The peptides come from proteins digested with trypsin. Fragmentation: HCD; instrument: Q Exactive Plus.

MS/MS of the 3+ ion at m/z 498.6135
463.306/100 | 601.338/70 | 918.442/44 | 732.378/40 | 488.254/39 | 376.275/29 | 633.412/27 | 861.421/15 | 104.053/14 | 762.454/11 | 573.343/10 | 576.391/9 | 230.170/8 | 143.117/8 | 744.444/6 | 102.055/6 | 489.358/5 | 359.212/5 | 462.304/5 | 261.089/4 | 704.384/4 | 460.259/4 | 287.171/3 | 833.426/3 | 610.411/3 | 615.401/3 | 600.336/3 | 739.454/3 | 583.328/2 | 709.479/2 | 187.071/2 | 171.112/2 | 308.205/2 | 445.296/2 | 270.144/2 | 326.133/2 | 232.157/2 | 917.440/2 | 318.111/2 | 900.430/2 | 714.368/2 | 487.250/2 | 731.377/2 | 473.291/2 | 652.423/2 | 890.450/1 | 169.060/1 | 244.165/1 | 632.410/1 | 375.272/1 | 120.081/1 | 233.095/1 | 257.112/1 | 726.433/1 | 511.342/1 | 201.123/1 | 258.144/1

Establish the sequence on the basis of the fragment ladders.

The precursor ion at m/z 498.6135 carries charge 3+, so its neutral mass is 1492.819 Da.

y ladder from the C-terminus, baseline water + proton = 19.018:
y1 376.275: +357.257 = K(+229.16)
y2 463.306: +87.031 = S
y3 576.391: +113.085 = L/I
y4 633.412: +57.021 = G
y5 762.454: +129.042 = E
What remains between the final y ion and the whole peptide (MH+)? 731.37 = an unread stretch

b-ion series, N-terminus onward, starting at 1.007 (a proton):
b1 359.212: +358.205 = E with the terminal +229.16
b2 488.254: +129.042 = E
b3 601.338: +113.084 = L/I
b4 732.378: +131.040 = M
b5 861.421: +129.043 = E
b6 918.442: +57.021 = G
Mass difference, last b ion to MH+ minus H2O: 557.37 = an unread stretch

Peptide: (tmt)-EEIMEGLSK(tmt) | calculated mass: 1492.821 Da. The ladders do not distinguish L from I.

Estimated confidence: confident
Ion assignments:
E immonium	102.055
M immonium	104.053
GL-CO internal	143.117
EG-H2O internal	169.060
GL internal	171.112
EG internal	187.071
LS internal	201.123
whole tag	230.170
y2 2+	232.157
ME-CO internal	233.095
GLS internal	258.144
ME internal	261.089
y4-H2O 2+	308.205
MEG internal	318.111
b1	359.212
y1	376.275
y2-H2O	445.296
a2	460.259
y2	463.306
b2	488.254
a3	573.343
y3	576.391
b3-H2O	583.328
b3	601.338
y4-H2O	615.401
y4	633.412
a4	704.384
b4-H2O	714.368
b4	732.378
y5-H2O	744.444
y5	762.454
a5	833.426
b5	861.421
a6	890.450
b6-H2O	900.430
b6	918.442